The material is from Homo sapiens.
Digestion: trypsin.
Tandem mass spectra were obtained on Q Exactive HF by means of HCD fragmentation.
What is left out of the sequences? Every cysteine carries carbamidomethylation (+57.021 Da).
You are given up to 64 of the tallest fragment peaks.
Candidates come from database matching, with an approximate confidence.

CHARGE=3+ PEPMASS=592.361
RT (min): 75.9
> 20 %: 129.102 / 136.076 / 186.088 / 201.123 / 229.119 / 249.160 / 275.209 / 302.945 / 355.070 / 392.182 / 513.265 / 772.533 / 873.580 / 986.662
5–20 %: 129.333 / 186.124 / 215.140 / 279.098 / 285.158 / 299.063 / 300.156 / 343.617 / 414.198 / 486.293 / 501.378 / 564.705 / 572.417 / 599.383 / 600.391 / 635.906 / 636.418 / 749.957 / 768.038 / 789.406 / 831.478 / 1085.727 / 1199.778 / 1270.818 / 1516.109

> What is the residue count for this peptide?
Residue count: 16.

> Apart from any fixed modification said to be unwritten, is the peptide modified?
Modifications to report: none.

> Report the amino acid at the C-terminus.
Lysine (K)

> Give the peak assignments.
129.102 [y1-H2O], 136.076 [imm. Y], 186.088 [int. AN], 201.123 [int. SL], 215.140 [int. LT], 229.119 [int. DI], 249.160 [a2], 275.209 [y2], 279.098 [int. YD], 285.158 [int. ANV], 300.156 [int. DIA], 392.182 [b3], 414.198 [int. DIAN], 501.378 [y4], 572.417 [y5], 600.391 [y11 2+], 635.906 [y12 2+], 749.957 [y14 2+], 772.533 [y7], 789.406 [b7], 873.580 [y8], 986.662 [y9], 1085.727 [y10], 1199.778 [y11], 1270.818 [y12]

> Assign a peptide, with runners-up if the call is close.
LYDIANVLTSLALIKK (confidence 99%)

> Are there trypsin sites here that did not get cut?
Cleavage did not occur after K15; the total is 1.

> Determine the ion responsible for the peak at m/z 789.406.
For m/z 789.406, the assignment is b7: the first 7 residues (LYDIANV), charge 1+.